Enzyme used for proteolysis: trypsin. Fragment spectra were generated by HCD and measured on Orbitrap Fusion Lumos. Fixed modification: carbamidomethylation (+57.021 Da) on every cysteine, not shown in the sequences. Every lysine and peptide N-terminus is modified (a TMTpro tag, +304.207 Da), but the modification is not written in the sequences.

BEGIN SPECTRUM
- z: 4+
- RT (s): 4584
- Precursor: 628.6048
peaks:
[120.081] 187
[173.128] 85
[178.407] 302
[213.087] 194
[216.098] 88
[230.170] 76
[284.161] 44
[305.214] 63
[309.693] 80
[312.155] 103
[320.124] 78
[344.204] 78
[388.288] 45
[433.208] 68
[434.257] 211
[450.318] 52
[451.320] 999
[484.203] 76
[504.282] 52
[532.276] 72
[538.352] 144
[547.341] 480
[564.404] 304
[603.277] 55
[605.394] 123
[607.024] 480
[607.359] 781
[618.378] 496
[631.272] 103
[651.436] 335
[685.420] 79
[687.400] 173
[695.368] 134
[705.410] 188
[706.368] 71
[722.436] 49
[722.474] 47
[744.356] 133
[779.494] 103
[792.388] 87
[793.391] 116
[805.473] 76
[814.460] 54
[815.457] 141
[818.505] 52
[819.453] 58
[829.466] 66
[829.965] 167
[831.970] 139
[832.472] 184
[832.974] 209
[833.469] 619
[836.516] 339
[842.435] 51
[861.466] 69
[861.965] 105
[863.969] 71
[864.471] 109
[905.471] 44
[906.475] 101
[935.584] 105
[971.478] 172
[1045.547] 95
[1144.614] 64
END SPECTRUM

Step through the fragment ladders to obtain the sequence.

Precursor at m/z 628.6048 and 4+, hence neutral mass 2510.390 Da.

Take water plus a proton (19.018) as the start and read the y series from the C-terminus:
y1 451.320: +432.302 = K(+304.21)
y2 564.404: +113.084 = L/I
y3 651.436: +87.032 = S
y4 722.474: +71.038 = A
y5 779.494: +57.020 = G
y6 836.516: +57.022 = G
y7 935.584: +99.068 = V
From the last y ion up to MH+: 1575.81 = a gap, not read here

The b-ion series, read from the N-terminus, with a start of 1.007 (one proton):
b1 434.257: +433.250 = E with the terminal +304.21
b2 547.341: +113.084 = L/I
b3 618.378: +71.037 = A
b4 705.410: +87.032 = S
b5 833.469: +128.059 = Q
b7 1045.547: +212.078 = a gap consistent with D + P
b8 1144.614: +99.067 = V

From b 1144.614, y 935.584 and the neutral mass: 432.21 = a gap, not read here

That gives ELASQ{212.078}V{432.21}VGGASLK; these steps do not settle the rest. L is written for L/I.

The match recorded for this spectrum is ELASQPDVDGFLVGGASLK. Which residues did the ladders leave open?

212.078: PD, 212.080 by calculation
432.21: DGFL, 432.201 by calculation
Total: 2510.388 Da calculated, 2510.390 Da from the precursor.

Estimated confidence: 99%
Annotation: y1 = 451.320, b5 = 833.469, b3 = 618.378, b2 = 547.341, y6 = 836.516, y3 = 651.436, y2 = 564.404, b1 = 434.257, internal-PD = 213.087, b4 = 705.410, imm F = 120.081, b4-H2O = 687.400, b5-H2O = 815.457, y7 = 935.584, internal-PDV = 312.155, y5 = 779.494, internal-PDVDGF = 631.272, b7 = 1045.547, internal-SQ = 216.098, internal-DGF = 320.124, a5 = 805.473, internal-PDVDG = 484.203, internal-DGFL = 433.208, b8 = 1144.614, intact tag = 305.214, y6-H2O = 818.505, y4 = 722.474